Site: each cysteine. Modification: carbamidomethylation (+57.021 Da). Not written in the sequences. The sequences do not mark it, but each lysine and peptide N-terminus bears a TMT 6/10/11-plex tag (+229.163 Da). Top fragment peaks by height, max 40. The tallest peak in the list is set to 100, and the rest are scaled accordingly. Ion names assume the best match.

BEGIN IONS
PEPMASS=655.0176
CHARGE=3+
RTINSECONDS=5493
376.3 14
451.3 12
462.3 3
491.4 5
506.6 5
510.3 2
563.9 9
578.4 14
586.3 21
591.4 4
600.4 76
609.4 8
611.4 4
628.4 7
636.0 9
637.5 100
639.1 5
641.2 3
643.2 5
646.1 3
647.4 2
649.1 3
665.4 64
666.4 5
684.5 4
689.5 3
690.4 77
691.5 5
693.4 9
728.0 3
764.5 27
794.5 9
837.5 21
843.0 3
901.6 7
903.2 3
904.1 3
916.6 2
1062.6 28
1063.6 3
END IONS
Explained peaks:
ion	m/z
y1	376.3
y2	491.4
y3	578.4
y4	665.4
y5	764.5
y6	901.6
y6++	451.3
y8++	563.9
y9++	637.5
b2	462.3
b4	690.4
b5	837.5
b7	1062.6
b8++	600.4
b10++	693.4
b12++	794.5
y4-H2O	647.4
y9-H2O++	628.4
b6-H2O	916.6
b8-H2O++	591.4
b10-H2O++	684.5
b11-H2O++	728.0
y4 M+1	666.4
b4 M+1	691.5
b7 M+1	1063.6
Top candidate: TMLDFPQHVSSDK
ID confidence: 99%
Modifications: only the fixed ones
Precursor mass error: +1.2 ppm
Matched intensity: 86%
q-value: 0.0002
Organism: Homo sapiens
Residues whose order the peaks leave open: T1-M2, L3-D4, P6-Q7

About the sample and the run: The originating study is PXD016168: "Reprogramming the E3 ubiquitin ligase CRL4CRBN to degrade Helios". The sample under study is from Homo sapiens. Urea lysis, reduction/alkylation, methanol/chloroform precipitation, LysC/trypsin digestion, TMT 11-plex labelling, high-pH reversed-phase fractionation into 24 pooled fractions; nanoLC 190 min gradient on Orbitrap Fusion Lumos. The sample: run type: fraction series; strain: Jurkat; material: cells; health: T-cell acute lymphoblastic leukemia cell line; time: 4 hours; tmt channels: vehicle (DMSO) x3, ALV1 1 µM, ALV2 1 µM; fraction: 15. Proteins were cut into peptides with trypsin. Note that the data were acquired on Orbitrap Fusion Lumos with CID fragmentation. Expect fragment mass errors of up to 0.5 m/z.